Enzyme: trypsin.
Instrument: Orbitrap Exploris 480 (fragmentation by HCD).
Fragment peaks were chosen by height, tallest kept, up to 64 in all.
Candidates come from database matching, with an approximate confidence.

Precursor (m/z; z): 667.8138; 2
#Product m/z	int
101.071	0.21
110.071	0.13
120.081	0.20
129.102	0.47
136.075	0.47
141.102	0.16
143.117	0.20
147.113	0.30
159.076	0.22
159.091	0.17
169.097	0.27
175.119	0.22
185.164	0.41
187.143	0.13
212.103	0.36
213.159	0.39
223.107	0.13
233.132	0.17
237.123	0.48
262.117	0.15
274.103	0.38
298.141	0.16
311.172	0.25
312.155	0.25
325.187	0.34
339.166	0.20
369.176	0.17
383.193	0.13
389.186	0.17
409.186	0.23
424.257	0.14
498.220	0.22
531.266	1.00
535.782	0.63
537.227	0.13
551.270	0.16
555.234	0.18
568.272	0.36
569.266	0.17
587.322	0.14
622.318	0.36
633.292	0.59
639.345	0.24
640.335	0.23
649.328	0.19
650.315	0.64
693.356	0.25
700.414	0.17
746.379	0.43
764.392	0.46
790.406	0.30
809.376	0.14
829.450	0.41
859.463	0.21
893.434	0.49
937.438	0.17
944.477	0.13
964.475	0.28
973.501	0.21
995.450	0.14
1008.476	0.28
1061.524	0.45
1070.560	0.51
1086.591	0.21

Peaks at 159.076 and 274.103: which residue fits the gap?
Observed difference: 115.027. Matching residue: aspartate (D). Residue mass: 115.027.

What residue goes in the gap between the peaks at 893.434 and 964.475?
Delta = 71.041; match: alanine (A) (residue mass 71.037).

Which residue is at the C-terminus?
Lysine, written K.

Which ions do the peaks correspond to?
147.113 (y1) | 693.356 (y6) | 764.392 (y7) | 893.434 (y8) | 964.475 (y9) | 1061.524 (y10) | 531.266 (y10(2+)) | 159.076 (b2) | 274.103 (b3) | 129.102 (y1-H2O) | 746.379 (y7-H2O) | 298.141 (int. PAE) | 369.176 (int. PAEA) | 101.071 (imm. Q) | 120.081 (imm. F)

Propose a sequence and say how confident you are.
TGDPAEAFEAAQK, almost certain, 99%
Looks chimeric with: TYPNLIGNESAR/2 at m/z 667.84, with 175.119 (y1) | 633.292 (y6) | 859.463 (y8) | 973.501 (y9) | 1070.560 (y10)